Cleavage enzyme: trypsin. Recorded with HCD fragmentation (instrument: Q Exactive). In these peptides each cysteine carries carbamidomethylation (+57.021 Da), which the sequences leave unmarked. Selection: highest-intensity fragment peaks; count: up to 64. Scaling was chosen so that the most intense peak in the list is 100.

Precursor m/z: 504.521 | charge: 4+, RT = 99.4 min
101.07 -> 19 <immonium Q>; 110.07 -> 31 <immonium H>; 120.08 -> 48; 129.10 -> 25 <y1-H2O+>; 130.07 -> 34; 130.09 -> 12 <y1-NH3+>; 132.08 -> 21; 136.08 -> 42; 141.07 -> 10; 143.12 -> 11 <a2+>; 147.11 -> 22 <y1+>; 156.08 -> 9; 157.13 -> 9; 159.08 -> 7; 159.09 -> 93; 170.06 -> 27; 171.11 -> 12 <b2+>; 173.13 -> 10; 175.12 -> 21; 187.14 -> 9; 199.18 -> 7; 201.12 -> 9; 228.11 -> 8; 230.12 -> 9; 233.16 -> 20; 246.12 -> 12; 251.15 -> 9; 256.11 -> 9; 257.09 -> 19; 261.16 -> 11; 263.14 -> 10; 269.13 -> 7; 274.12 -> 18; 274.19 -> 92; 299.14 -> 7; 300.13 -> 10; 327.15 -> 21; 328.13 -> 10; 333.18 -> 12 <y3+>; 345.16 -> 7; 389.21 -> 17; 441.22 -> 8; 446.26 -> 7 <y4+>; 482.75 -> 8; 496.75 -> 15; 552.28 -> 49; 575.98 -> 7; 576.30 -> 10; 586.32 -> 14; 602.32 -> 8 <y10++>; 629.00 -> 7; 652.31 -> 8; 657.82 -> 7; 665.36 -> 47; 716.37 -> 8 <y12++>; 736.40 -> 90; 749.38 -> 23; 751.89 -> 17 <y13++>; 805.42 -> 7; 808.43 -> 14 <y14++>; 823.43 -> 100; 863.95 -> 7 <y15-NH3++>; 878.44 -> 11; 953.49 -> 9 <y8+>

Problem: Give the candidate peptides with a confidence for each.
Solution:
  LGTQLADLHLHNQQLGEK [0.99]

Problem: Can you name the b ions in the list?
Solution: b2.

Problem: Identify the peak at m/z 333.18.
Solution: The peak at m/z 333.18 belongs to y3+, i.e. the last 3 residues (GEK), charge 1+.

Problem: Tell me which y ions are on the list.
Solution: y1, y3, y4, y8, y10, y12, y13 and y14.

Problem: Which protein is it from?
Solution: protein-ribulosamine 3-kinase (FN3KRP, R4GG02, Gallus gallus), residues 114 to 131.